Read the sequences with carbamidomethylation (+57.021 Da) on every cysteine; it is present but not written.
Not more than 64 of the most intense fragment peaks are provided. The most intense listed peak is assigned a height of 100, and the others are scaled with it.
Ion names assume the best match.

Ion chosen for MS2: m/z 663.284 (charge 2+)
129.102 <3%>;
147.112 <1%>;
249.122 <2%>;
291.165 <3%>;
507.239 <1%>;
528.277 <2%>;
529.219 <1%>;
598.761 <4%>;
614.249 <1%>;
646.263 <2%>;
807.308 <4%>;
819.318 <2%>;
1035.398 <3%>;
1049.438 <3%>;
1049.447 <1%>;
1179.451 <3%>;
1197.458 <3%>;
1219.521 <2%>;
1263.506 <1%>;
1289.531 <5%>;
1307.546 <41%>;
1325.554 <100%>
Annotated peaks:
  147.112 y1
  291.165 y3
  507.239 y5
  807.308 y7
  1049.447 y9
  598.761 y10²⁺
  819.318 b6
  1035.398 b8
  1179.451 b10
  129.102 y1-H2O
  249.122 a2
  1325.554 prec
Possible sequences:
- EFNKYDTDGSK, carrying a sodium ion in place of a proton (+21.982 Da) at an undetermined site - toss-up
Neutral mass: 1324.553 Da

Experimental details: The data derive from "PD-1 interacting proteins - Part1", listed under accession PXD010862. Organism(s): Mus musculus. The study identifies proteins interacting with the coinhibitory receptor PD-1 in primary mouse CD4+ effector T cells by affinity purification of endogenously Twin-Strep-tagged PD-1 followed by mass spectrometry. Cells from PD-1-OST knock-in mice and from wild-type control mice were left unstimulated or treated with pervanadate for 2, 5 or 15 min, in three independent biological replicates. Recorded for this sample: material: CD4+ effector T cells; extract: Strep-Tactin affinity purification of PD-1 complexes. Protease for the digest: trypsin. Instrument used: Orbitrap Fusion Lumos. Charge deconvolution was applied to those fragments whose charge was readable.